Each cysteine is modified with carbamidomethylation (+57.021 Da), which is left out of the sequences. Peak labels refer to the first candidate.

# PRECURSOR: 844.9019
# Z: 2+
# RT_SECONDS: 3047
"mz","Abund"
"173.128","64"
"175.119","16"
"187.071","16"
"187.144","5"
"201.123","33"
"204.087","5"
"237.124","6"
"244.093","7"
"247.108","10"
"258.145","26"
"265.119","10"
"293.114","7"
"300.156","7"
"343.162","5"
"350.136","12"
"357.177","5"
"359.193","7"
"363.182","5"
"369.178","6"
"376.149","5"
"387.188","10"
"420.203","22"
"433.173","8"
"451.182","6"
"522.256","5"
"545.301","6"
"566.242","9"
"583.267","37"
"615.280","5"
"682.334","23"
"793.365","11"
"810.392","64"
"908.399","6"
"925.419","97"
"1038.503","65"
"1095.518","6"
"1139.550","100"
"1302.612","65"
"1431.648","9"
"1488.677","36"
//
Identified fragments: none made
Best hit: unknown
Measured neutral mass: 1687.789 Da

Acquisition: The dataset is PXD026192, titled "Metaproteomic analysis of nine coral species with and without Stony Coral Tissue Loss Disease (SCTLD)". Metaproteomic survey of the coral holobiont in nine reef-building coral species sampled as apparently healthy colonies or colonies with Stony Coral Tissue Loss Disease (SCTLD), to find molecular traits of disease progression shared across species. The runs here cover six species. Sample details: organism: Dichocoenia stokesii; material: coral nubbin (tissue with skeleton). Proteins were proteolysed with trypsin. Spectra were acquired on Orbitrap Fusion Lumos.